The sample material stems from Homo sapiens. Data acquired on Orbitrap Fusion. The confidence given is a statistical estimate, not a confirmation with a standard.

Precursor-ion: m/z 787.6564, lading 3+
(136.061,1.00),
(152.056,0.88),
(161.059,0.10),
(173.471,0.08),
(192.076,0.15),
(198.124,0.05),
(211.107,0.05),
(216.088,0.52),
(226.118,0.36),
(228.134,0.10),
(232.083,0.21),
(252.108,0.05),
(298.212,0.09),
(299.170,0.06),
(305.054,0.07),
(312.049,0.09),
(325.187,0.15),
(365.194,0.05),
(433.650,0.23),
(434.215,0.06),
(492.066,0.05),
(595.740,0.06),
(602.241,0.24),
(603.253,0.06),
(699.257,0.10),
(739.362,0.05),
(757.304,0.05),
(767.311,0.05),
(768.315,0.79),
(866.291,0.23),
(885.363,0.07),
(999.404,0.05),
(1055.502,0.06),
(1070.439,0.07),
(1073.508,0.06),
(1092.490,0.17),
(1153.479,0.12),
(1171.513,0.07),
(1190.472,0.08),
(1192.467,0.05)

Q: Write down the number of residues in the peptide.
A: It has 20 residues.

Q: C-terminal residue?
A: Arginine, symbol R.

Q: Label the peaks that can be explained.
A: 252.108 -> b2, 325.187 -> PQV internal, 365.194 -> b3, 433.650 -> y6^2, 434.215 -> b4-98, 595.740 -> y9^2, 602.241 -> y4, 603.253 -> y4 13C, 757.304 -> b6, 768.315 -> y6-98, 866.291 -> y6, 885.363 -> b7, 999.404 -> b9, 1070.439 -> b10, 1073.508 -> b11-98, 1092.490 -> y9-98, 1153.479 -> b11-18, 1190.472 -> y9

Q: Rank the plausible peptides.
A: NHLS[Phospho]PQQGGATPQVPS[Phospho]PC[Carbamidomethyl]C[Carbamidomethyl]R[Label:13C(6)15N(4)]
Reliability: confident